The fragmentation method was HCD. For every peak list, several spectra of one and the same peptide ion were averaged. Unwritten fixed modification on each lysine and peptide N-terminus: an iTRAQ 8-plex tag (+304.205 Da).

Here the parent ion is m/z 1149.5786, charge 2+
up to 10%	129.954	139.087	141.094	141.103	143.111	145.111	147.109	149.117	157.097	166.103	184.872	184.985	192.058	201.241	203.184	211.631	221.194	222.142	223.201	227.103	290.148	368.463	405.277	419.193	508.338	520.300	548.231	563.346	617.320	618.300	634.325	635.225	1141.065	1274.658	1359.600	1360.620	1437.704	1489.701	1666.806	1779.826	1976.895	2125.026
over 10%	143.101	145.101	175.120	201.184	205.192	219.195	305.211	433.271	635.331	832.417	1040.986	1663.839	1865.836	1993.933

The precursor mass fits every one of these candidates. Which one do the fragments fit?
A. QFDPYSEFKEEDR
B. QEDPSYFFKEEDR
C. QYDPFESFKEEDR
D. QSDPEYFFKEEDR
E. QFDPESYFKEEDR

Candidate D. The matched b and y ions number 6 for A, 8 for B, 6 for C, 12 for D and 6 for E.

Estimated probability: 0.99
Fragment matches: {"175.120": "y1 +R", "290.148": "y2 +D", "419.193": "y3 +E", "548.231": "y4 +E", "1274.658": "y7 +FFK", "1437.704": "y8 +Y", "1663.839": "y10 +PE", "832.417": "y10^2+", "1865.836": "y12 +SD", "433.271": "b1 +Q", "520.300": "b2 +S", "635.331": "b3 +D", "617.320": "b3-H2O", "618.300": "b3-NH3", "405.277": "a1", "1141.065": "precursor-NH3^2+", "227.103": "int. PE", "305.211": "cleaved tag"}